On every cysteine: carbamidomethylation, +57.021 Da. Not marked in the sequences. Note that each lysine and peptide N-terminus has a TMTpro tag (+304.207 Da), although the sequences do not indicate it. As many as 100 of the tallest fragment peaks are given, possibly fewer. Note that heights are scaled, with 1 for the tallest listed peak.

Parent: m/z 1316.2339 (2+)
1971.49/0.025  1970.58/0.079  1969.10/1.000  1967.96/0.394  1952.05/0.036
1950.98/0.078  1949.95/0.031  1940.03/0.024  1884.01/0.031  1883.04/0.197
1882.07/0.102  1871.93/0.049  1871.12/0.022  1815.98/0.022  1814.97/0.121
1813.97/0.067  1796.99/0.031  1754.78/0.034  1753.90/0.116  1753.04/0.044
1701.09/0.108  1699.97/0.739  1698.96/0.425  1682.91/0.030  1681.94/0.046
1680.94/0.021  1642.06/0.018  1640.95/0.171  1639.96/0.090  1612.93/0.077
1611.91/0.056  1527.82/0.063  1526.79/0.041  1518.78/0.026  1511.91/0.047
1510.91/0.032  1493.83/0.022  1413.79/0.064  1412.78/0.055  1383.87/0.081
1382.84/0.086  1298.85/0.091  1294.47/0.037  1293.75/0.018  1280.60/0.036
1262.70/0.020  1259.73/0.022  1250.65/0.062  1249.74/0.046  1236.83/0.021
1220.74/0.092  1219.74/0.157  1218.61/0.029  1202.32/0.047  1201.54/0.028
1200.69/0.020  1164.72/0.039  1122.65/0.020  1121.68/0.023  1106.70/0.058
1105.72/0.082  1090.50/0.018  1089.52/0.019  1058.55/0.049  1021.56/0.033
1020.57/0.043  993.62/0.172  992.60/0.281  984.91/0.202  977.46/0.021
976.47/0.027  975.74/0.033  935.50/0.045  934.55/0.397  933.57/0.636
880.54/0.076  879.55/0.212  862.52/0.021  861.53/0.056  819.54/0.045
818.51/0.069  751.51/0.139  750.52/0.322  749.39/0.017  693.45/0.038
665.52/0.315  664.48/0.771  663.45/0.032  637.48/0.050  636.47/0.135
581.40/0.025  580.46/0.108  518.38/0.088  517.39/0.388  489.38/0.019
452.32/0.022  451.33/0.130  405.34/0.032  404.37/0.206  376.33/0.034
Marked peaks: 451.33 y1 +K, 580.46 y2 +E, 693.45 y3 +L, 750.52 y4 +G, 879.55 y5 +E, 992.60 y6 +L, 1105.72 y7 +I, 1219.74 y8 +N, 1382.84 y9 +Y, 1510.91 y10 +Q, 1698.96 y12 +ST, 1813.97 y13 +N[+0.9840], 1871.12 y14 +G, 1967.96 y15 +P, 984.91 y15^2, 404.37 b1 +V, 517.39 b2 +L, 664.48 b3 +F, 818.51 b5 +PG, 933.57 b6 +N[+0.9840], 1020.57 b7 +S, 1121.68 b8 +T, 1249.74 b9 +Q, 1412.78 b10 +Y, 1526.79 b11 +N, 1639.96 b12 +I, 1753.04 b13 +L, 1882.07 b14 +E, 861.53 y5-H2O, 1493.83 y10-NH3, 1680.94 y12-H2O, 1681.94 y12-NH3, 1796.99 y13-NH3, 1949.95 y15-H2O, 1950.98 y15-NH3, 376.33 a1, 489.38 a2, 636.47 a3, 405.34 b1 13C, 452.32 y1 13C, 518.38 b2 13C, 581.40 y2 13C, 665.52 b3 13C, 751.51 y4 13C, 819.54 b5 13C, 880.54 y5 13C, 934.55 b6 13C, 993.62 y6 13C, 1021.56 b7 13C, 1106.70 y7 13C, 1122.65 b8 13C, 1220.74 y8 13C, 1383.87 y9 13C, 1682.91 y12-NH3 13C, 1952.05 y15-NH3 13C
Putative peptide: VLFPGN[+0.9840]STQYNILEGLEK
Confidence: almost certain, 99%
Chemical formula: C108[13C]14H193N23[15N]4O36 | Precursor mass error: +3.0 ppm | Share of listed intensity explained: 65% | Bonds covered: 17 of 17 | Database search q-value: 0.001 | Protein match: Microtubule-associated protein 1B (Map1b, P15205) | Position in protein: 487-504 | Species: Rattus norvegicus | Precursor neutral mass: 2630.453 Da

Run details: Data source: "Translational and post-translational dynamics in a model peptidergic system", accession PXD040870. Taxonomy: Rattus norvegicus. Tissue lysed, trypsin digested, TMTpro 16-plex labelled and pooled; high pH reversed-phase fractionation (20 fractions) or TiO2/FeNTA phosphopeptide enrichment; nano-LC Orbitrap Fusion Lumos, SPS-MS3. Recorded for this sample: strain: Sprague Dawley; material: supraoptic nucleus (neuronal cell bodies); group: treatments mixed within TMT plex: control and 48 h water deprivation; fraction: 12. The enzyme used for digestion was trypsin. Mass spectrometer: Orbitrap Fusion Lumos. Fragmentation method: CID. Expect fragment mass errors of up to 0.5 m/z.